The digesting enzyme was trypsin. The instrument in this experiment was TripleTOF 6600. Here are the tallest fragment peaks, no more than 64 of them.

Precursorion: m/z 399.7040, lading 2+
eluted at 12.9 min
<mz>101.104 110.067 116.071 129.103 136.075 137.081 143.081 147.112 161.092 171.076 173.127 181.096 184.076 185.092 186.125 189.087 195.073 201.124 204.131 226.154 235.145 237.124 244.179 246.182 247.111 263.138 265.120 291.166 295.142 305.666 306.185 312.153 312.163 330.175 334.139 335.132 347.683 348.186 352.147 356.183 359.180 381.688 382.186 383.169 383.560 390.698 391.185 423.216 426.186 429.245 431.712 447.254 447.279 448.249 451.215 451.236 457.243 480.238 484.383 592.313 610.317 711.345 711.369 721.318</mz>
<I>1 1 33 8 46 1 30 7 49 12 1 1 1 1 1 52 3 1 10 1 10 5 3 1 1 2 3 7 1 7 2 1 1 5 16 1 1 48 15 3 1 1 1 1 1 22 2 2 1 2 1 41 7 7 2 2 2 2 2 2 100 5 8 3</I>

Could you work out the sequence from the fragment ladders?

For precursor m/z 399.7040 and charge 2+: neutral mass 797.393 Da.

Take water plus a proton (19.018) as the start and read the y series from the C-terminus:
y1 147.112: +128.094 = K
y2 204.131: +57.019 = G
y3 291.166: +87.035 = S
y4 348.186: +57.020 = G
y5 447.254: +99.068 = V
y6 610.317: +163.063 = Y
y7 711.369: +101.052 = T
Last y ion to whole peptide (MH+): 87.03 = S

Take a proton (1.007) as the start and read the b series from the N-terminus:
b2 189.087: +188.080 = a gap consistent with G + M, or S + T
b3 352.147: +163.060 = Y
b4 451.215: +99.068 = V

The peptide comes out as STYVGSGK, calculated mass 797.392 Da.

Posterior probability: 99%
Marked peaks:
101.104 → immonium K
129.103 → y1-H2O
136.075 → immonium Y
137.081 → immonium Y iso1
147.112 → y1
161.092 → a2
171.076 → b2-H2O
186.125 → y2-H2O
189.087 → b2
204.131 → y2
235.145 → int YV-CO
237.124 → int TY-CO
247.111 → int TY-H2O
263.138 → int YV
265.120 → int TY
291.166 → y3
305.666 → y6 2+
330.175 → y4-H2O
334.139 → b3-H2O
348.186 → y4
352.147 → b3
356.183 → y7 2+
390.698 → precursor-H2O 2+
391.185 → precursor-NH3 2+
423.216 → a4
429.245 → y5-H2O
447.254 → y5
451.215 → b4
592.313 → y6-H2O
610.317 → y6
711.369 → y7